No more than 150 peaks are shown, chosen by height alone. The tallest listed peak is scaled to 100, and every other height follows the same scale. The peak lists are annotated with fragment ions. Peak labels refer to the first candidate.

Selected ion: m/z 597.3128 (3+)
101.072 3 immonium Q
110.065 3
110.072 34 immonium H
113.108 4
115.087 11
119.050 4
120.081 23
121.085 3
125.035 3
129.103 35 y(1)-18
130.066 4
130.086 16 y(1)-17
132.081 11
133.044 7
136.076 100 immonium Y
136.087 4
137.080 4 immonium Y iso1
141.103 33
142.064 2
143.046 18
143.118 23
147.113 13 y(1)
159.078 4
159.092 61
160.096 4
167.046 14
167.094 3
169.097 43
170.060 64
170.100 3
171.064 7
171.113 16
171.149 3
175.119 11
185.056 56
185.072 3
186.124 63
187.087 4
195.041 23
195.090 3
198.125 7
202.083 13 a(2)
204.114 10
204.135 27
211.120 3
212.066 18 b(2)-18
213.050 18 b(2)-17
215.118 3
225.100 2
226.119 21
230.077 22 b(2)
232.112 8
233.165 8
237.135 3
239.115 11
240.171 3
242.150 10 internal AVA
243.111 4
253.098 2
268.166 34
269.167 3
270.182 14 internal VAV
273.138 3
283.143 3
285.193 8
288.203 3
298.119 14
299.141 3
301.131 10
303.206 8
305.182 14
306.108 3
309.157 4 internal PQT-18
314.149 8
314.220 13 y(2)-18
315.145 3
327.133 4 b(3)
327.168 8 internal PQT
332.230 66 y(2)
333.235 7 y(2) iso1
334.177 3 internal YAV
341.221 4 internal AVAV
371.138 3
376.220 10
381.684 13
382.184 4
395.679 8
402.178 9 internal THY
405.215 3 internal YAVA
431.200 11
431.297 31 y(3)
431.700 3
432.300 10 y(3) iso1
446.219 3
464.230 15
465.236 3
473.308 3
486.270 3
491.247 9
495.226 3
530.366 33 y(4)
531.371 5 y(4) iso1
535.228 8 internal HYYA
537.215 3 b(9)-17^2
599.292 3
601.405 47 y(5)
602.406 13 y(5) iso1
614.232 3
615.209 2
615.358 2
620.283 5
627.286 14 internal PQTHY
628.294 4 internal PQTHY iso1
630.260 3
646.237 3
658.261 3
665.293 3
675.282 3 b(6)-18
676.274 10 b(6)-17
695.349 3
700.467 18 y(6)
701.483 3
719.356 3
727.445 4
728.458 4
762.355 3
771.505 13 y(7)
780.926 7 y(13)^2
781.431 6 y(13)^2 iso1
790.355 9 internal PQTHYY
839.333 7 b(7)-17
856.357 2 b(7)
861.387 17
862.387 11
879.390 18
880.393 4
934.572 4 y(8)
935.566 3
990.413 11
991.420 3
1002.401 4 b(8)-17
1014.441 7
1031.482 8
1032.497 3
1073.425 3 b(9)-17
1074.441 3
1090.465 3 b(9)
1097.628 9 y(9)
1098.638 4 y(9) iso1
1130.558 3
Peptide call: DNPQTHYYAVAVVK[Carbamidomethyl]K 75% or something else 25%
Neutral mass: 1788.917 Da

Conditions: The sample derives from Homo sapiens. Digest: trypsin. Fragmentation by HCD; spectra measured on Q Exactive.